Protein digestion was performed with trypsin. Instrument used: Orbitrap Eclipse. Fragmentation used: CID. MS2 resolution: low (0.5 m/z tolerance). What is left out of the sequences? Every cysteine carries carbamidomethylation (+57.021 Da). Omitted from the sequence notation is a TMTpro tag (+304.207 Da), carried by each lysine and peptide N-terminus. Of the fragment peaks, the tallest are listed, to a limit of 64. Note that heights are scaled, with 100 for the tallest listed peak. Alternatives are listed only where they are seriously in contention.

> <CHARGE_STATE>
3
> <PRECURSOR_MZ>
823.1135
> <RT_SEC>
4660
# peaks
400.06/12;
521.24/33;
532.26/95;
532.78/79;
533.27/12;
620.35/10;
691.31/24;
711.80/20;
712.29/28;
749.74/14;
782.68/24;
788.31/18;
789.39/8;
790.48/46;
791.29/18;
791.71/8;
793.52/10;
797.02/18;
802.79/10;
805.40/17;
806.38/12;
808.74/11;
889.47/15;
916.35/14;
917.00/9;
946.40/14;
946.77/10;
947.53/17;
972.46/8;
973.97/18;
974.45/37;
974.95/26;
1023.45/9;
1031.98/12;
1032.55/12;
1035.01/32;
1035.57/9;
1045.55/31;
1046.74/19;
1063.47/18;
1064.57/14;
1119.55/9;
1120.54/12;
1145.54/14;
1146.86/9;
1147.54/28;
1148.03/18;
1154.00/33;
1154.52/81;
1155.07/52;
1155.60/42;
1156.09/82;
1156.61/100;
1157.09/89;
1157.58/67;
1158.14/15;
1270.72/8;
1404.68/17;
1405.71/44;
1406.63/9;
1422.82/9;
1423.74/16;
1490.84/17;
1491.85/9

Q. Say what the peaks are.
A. [(532.26, "y10++"), (790.48, "b5"), (974.45, "y19++"), (521.24, "b2"), (1035.01, "b17++"), (1045.55, "b8"), (1147.54, "b20++"), (712.29, "y13++"), (691.31, "b4"), (1046.74, "b8 isotope"), (791.29, "b5 isotope"), (788.31, "y7-H2O"), (1063.47, "y10"), (947.53, "b16-H2O++"), (1404.68, "b11"), (889.47, "b6"), (946.40, "b7"), (1064.57, "y10 isotope"), (1031.98, "y20++"), (400.06, "y4"), (620.35, "b3"), (1422.82, "y13"), (789.39, "y7-H2O isotope")]

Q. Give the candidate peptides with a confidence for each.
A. TDVAVVGVPFDTGVSYRPGAR, very high, 99%

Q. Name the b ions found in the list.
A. b2, b3, b4, b5, b6, b7, b8, b11, b17 and b20.